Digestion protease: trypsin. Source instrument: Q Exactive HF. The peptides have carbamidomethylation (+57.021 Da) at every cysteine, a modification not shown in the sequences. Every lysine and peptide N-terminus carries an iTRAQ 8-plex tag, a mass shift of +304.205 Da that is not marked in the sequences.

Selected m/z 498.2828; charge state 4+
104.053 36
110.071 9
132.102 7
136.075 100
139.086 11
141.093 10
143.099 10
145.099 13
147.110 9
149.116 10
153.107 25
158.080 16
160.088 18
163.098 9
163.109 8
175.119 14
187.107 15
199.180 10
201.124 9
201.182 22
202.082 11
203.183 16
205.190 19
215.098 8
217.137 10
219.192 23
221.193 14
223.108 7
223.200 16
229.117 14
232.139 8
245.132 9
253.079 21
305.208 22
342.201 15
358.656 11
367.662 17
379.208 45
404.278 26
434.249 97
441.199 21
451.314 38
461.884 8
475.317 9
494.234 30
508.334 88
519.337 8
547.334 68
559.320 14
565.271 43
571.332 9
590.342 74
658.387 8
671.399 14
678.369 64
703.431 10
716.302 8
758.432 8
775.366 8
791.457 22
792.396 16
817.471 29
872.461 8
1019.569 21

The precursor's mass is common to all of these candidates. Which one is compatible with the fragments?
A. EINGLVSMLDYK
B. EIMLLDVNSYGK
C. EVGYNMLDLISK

B, that is, EIMLLDVNSYGK.

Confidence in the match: 0.99
Fragment annotation: immonium Y 136.075, b1 434.249, y2 508.334, b2 547.334, b3 678.369, y1 451.314, immonium M 104.053, b4 791.457, whole tag 305.208, b6 1019.569, LLD internal 342.201, y3 671.399, LD internal 229.117, NS internal 202.082, y4 758.432, a2 519.337, y5 872.461